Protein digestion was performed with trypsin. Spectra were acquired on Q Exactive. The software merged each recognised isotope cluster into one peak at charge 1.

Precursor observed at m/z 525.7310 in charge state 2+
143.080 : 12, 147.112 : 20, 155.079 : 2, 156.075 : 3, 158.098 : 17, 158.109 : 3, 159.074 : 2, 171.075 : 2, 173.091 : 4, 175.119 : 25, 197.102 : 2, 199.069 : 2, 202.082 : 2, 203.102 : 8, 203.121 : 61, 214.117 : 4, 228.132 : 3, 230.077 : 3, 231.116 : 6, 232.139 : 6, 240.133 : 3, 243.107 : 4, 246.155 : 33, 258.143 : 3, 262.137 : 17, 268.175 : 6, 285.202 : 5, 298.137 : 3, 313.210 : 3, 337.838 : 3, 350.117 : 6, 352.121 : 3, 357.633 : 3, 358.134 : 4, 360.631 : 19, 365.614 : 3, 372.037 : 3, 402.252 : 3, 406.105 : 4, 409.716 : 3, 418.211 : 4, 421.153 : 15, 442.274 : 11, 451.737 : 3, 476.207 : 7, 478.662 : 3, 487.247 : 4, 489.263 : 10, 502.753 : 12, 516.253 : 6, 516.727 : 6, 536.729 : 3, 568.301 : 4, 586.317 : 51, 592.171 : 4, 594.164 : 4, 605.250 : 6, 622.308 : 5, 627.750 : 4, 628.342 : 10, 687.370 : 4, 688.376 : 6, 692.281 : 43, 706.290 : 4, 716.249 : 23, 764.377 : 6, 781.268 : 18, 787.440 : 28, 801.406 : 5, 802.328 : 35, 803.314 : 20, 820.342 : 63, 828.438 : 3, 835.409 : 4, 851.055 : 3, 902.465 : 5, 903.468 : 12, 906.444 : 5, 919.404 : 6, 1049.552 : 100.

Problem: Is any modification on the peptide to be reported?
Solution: No reportable modification.

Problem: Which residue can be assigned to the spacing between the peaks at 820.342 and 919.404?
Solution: The spacing comes out at 99.062. That corresponds to valine (V), residue mass 99.068.

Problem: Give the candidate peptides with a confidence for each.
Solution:
1) MVQSEDDAR [confident, 99%]

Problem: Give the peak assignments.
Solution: 175.12 (y(1)) | 246.16 (y(2)) | 476.21 (y(4)) | 605.25 (y(5)) | 692.28 (y(6)) | 820.34 (y(7)) | 919.40 (y(8)) | 231.12 (b(2)) | 802.33 (y(7)-18) | 803.31 (y(7)-17) | 203.12 (a(2)) | 516.73 (p-18^2+)

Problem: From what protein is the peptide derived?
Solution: MAP kinase-activating death domain protein (MADD, Q8WXG6), residues 986 to 994.

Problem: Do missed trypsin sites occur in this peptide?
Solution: No site was missed.